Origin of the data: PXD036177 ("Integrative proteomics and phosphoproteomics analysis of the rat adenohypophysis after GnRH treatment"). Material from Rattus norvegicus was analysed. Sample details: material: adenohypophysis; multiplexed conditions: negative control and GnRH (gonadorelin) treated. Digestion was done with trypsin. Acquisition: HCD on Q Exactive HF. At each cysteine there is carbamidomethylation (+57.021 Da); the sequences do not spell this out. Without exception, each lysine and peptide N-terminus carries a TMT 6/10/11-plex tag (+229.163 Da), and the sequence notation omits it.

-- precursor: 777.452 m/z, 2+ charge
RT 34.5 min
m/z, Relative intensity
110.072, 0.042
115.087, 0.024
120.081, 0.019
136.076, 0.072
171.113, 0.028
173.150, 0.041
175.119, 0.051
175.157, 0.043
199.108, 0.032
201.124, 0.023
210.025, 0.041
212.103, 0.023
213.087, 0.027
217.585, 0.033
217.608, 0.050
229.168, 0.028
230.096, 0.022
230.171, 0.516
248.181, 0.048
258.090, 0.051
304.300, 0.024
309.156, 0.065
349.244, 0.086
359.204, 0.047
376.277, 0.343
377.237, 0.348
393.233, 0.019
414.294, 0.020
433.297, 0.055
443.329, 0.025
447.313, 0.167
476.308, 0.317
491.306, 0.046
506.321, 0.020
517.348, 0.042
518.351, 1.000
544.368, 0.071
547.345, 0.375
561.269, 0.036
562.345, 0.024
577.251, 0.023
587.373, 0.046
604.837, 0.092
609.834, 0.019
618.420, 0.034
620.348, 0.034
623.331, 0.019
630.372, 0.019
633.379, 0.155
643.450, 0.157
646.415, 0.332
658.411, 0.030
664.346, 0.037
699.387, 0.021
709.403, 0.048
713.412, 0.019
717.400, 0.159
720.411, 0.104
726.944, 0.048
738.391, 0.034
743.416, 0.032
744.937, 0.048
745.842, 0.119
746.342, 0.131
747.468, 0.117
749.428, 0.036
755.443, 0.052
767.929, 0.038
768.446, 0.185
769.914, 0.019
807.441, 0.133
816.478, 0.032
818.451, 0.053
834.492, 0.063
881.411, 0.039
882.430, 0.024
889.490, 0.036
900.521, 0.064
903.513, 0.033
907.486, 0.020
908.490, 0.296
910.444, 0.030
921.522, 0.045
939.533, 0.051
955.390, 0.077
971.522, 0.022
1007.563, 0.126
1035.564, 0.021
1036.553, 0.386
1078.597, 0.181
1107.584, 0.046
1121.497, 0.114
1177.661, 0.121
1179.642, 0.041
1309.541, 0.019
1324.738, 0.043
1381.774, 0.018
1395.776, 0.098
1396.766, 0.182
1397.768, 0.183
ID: FVAVTSSN[+0.9840]AAK
Estimated probability: 99%
Elemental formula: C64[13C]8H118N14[15N]2O21 | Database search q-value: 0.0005 | Source protein: Dihydropyrimidinase-related protein 5 (Dpysl5, Q9JHU0) | Species: Rattus norvegicus | Neutral mass: 1552.889 Da
Peaks accounted for: 120.08 immonium F; 171.11 int. VA; 201.12 int. VT; 230.17 intact tag; 349.24 a(1); 376.28 y(1); 377.24 b(1); 447.31 y(2); 476.31 b(2); 518.35 y(3); 547.35 b(3); 618.42 a(4); 633.38 y(4); 646.42 b(4); 720.41 y(5); 747.47 b(5); 768.45 precursor-18^2; 807.44 y(6); 816.48 b(6)-18; 834.49 b(6); 903.51 b(7)-18; 908.49 y(7); 921.52 b(7); 1007.56 y(8); 1036.55 b(8); 1078.60 y(9); 1107.58 b(9); 1177.66 y(10)